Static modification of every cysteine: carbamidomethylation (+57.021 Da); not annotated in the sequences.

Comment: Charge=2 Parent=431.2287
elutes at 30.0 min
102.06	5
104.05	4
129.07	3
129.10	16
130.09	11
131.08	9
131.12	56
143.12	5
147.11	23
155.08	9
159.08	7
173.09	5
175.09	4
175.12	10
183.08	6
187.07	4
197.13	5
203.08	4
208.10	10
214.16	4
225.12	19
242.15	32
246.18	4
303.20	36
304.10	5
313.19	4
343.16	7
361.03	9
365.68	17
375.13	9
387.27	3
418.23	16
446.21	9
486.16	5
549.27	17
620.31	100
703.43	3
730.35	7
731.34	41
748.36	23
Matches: {"LQAMDGVK": 0.99}
PTMs: none | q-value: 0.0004 | Neutral mass: 860.443 Da | Residues the ladder does not order: none
Peak labels: imm(M) = 104.05, y1-H2O = 129.10, y1-NH3 = 130.09, y1 = 147.11, internal AM-CO = 175.09, internal AM = 203.08, a2 = 214.16, b2-NH3 = 225.12, b2 = 242.15, y2 = 246.18, y3 = 303.20, internal MDG = 304.10, b3 = 313.19, y7-H2O++ = 365.68, internal AMDG = 375.13, y4 = 418.23, y5 = 549.27, y6 = 620.31, y7-H2O = 730.35, y7-NH3 = 731.34, y7 = 748.36

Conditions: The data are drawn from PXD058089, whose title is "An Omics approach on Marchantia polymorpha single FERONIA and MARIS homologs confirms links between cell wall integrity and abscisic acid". Organism of origin: Marchantia polymorpha. Sample conditions: run type: fraction series; material: thallus with rhizoids; pooled conditions: Tak-1, Tak-2, Mpfer-1, Mpmri-1; extract: strong cation exchange fractionation; fraction: SCX fraction 5. Cleavage enzyme: trypsin. The fragmentation method was HCD, and the measurements were made on Q Exactive Plus.